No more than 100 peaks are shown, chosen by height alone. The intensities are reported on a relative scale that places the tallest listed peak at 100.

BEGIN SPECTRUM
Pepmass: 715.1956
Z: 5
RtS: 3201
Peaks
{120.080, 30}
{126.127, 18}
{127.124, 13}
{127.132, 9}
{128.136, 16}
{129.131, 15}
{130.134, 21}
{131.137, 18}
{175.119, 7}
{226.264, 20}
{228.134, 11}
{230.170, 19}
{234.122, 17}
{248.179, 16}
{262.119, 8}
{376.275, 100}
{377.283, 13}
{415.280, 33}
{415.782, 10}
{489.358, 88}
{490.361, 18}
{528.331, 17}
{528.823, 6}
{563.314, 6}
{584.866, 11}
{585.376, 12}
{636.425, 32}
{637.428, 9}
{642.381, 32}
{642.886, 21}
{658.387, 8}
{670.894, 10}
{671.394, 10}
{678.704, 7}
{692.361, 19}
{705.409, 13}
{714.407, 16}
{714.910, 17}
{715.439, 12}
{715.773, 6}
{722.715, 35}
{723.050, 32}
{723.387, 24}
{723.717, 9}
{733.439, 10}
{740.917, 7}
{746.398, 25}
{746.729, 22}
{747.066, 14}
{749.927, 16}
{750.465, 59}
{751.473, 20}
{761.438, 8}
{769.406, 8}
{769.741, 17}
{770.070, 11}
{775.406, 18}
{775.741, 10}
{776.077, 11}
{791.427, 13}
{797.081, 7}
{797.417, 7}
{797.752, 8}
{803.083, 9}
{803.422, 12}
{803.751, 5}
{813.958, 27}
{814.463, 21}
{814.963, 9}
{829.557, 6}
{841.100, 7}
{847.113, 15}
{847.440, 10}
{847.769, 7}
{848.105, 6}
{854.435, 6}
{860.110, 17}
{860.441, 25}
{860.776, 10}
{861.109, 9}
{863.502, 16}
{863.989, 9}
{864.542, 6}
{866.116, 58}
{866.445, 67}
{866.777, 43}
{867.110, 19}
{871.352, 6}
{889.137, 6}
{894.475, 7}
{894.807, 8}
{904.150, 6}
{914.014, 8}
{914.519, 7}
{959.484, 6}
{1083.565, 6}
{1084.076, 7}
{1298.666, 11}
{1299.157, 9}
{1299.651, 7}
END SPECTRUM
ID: [TMT6plex]-K[TMT6plex]IEPELDGSAQVTSHDASTNGLINFIK[TMT6plex]
Match probability: 99%
Modified residues: a TMT 6/10/11-plex tag on the N-terminus, a TMT 6/10/11-plex tag on K1 and a TMT 6/10/11-plex tag on K27; Bond coverage: 19 of 26; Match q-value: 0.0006; From protein: Glucose-6-phosphate isomerase (GPI, P06744); Species: Homo sapiens; Precursor neutral mass: 3570.942 Da; Stretches of unproven order: K1-E3, P4-E5, S9-A10, S14-H15, T19-N20
Peak labels:
| m/z | ion |
|---|---|
| 120.080 | imm. F |
| 126.127 | reporter |
| 127.124 | reporter |
| 127.132 | reporter |
| 128.136 | reporter |
| 129.131 | reporter |
| 130.134 | reporter |
| 131.137 | reporter |
| 228.134 | internal QV |
| 230.170 | intact tag |
| 234.122 | internal NF-CO |
| 262.119 | internal NF |
| 376.275 | y1 |
| 415.280 | b3^2 |
| 415.782 | b3^2 iso1 |
| 489.358 | y2 |
| 490.361 | y2 iso1 |
| 528.331 | b5^2 |
| 584.866 | b6^2 |
| 636.425 | y3 |
| 637.428 | y3 iso1 |
| 642.381 | b7^2 |
| 642.886 | b7^2 iso1 |
| 670.894 | b8^2 |
| 671.394 | b8^2 iso1 |
| 705.409 | b9-H2O^2 |
| 722.715 | b16^3 |
| 723.050 | b16^3 iso1 |
| 723.387 | b16^3 iso2 |
| 723.717 | b16^3 iso3 |
| 733.439 | y4-NH3 |
| 740.917 | b10-H2O^2 |
| 746.398 | b17^3 |
| 746.729 | b17^3 iso1 |
| 747.066 | b17^3 iso2 |
| 749.927 | b10^2 |
| 750.465 | y4 |
| 751.473 | y4 iso1 |
| 761.438 | y12^2 |
| 775.406 | b18^3 |
| 775.741 | b18^3 iso1 |
| 776.077 | b18^3 iso2 |
| 813.958 | b11^2 |
| 814.463 | b11^2 iso1 |
| 814.963 | b11^2 iso2 |
| 829.557 | b3 |
| 847.113 | b20^3 |
| 863.502 | b12^2 |
| 866.116 | b21^3 |
| 866.445 | b21^3 iso1 |
| 866.777 | b21^3 iso2 |
| 867.110 | b21^3 iso3 |
| 914.014 | b13^2 |
| 914.519 | b13^2 iso1 |
| 1083.565 | b16^2 |
| 1298.666 | b21^2 |
| 1299.157 | b21^2 iso1 |
| 1299.651 | b21^2 iso2 |

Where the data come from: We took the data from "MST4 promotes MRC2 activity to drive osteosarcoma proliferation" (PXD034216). The origin of the sample is Homo sapiens. Conditions of this sample: strain: SaOS-2; material: osteosarcoma cells; tmt mix: MST4 overexpression and empty vector control, three replicates each. Proteins were cut into peptides with trypsin. Peptides were fragmented with HCD and the spectra were recorded on Orbitrap Fusion.